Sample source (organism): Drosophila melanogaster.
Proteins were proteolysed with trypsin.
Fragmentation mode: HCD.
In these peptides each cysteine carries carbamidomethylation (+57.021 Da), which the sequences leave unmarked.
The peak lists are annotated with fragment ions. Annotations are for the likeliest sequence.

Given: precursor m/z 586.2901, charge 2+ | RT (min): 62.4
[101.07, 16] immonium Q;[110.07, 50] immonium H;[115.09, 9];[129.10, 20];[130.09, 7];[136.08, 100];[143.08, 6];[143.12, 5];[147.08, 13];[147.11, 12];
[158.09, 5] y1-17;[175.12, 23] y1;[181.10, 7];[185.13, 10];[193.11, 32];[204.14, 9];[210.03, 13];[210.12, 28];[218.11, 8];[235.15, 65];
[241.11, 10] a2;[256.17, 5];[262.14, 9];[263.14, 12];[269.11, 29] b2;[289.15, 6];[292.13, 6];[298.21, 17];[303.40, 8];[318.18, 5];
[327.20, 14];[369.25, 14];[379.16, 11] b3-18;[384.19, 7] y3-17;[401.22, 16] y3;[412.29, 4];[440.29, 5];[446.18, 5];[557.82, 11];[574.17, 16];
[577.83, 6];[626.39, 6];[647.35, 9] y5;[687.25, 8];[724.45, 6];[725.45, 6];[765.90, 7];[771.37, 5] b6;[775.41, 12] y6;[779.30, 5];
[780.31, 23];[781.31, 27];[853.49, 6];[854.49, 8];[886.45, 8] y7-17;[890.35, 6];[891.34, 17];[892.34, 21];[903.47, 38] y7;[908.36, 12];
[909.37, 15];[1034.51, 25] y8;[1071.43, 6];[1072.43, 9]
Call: HMQQFVPER (confidence 99%)
Modified residues: none | Chemical formula: C51H78N16O14S | Calculated monoisotopic mass: 1170.5604 Da | Intensity explained: 28% | From protein: Distal membrane arm assembly component 2 (Dmac2, Q9VPC1) | Residues: 113-121 | Precursor neutral mass: 1170.566 Da